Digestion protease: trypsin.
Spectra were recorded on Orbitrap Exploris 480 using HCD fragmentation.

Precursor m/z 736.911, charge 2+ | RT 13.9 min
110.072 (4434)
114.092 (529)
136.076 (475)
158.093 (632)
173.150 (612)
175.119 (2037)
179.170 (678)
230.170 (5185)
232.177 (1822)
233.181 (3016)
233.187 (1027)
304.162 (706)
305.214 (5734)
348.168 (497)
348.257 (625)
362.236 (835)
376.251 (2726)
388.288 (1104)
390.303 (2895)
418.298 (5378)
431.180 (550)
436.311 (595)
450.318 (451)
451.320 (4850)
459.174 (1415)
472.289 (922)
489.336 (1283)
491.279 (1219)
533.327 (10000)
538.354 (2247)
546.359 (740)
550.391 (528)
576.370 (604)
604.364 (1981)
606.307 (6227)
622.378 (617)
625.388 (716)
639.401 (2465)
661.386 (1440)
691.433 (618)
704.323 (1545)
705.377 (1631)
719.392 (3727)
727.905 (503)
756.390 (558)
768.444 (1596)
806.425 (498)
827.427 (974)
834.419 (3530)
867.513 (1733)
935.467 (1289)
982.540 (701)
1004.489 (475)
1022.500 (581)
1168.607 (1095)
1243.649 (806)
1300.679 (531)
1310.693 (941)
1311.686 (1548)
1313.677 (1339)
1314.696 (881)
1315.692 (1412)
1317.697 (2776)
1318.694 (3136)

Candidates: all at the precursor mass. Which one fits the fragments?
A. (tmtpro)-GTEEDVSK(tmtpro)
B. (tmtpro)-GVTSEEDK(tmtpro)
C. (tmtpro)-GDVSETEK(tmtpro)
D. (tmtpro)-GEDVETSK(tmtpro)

Answer: D
A count of matched b and y ions gives 5 for A, 3 for B, 3 for C and 13 for D.

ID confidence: near certain
Fragment assignments: tag ion = 305.21 | b1 = 362.24 | y1 = 451.32 | b2 = 491.28 | y2 = 538.35 | b3 = 606.31 | y3-NH3 = 622.38 | y3 = 639.40 | b4 = 705.38 | p-H2O^2 = 727.91 | y4 = 768.44 | a5 = 806.43 | b5 = 834.42 | y5 = 867.51 | b6 = 935.47 | y6 = 982.54 | b7-H2O = 1004.49 | b7 = 1022.50